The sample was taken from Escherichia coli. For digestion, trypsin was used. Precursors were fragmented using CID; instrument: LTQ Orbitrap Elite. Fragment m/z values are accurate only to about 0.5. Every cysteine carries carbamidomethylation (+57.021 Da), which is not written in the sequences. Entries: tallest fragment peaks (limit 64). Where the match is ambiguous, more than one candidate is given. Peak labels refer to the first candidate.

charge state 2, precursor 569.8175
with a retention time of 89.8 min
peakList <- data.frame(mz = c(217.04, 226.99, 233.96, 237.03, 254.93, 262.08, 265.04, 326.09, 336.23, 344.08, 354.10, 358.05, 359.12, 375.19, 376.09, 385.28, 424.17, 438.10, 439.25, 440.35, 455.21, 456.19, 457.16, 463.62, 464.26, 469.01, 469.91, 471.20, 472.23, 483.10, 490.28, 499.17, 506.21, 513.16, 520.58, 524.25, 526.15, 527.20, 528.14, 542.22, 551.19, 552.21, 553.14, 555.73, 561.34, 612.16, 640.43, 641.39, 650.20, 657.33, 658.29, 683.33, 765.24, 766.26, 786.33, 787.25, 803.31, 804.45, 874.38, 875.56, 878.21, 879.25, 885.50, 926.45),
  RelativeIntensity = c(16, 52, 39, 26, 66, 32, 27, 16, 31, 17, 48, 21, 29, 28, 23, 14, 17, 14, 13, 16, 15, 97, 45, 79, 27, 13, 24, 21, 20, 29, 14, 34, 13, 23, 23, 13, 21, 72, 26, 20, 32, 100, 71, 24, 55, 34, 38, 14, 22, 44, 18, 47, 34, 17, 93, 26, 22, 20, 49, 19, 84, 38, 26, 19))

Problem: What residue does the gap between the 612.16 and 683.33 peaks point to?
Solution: The match is alanine (A): gap 71.17, residue mass 71.04.

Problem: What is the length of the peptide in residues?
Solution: The peptide has 10 residues.

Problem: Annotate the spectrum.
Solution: y4 at 456.19 | y5 at 527.20 | y8 at 874.38 | b6 at 683.33 | y6 at 640.43 | b4 at 499.17 | b5 at 612.16 | b3 at 336.23 | y3 at 359.12 | b2 at 265.04 | a2 at 237.03 | y5 13C at 528.14 | y7 at 803.31 | a4 at 471.20 | y8 13C at 875.56 | y6 13C at 641.39

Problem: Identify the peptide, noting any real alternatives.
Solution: TYAYLAPALR (confident, 99%)

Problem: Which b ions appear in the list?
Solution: b2, b3, b4, b5 and b6.

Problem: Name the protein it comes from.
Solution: ATP-dependent DNA helicase YoaA (yoaA, P76257), residues 52 to 61.

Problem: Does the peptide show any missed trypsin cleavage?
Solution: There are none.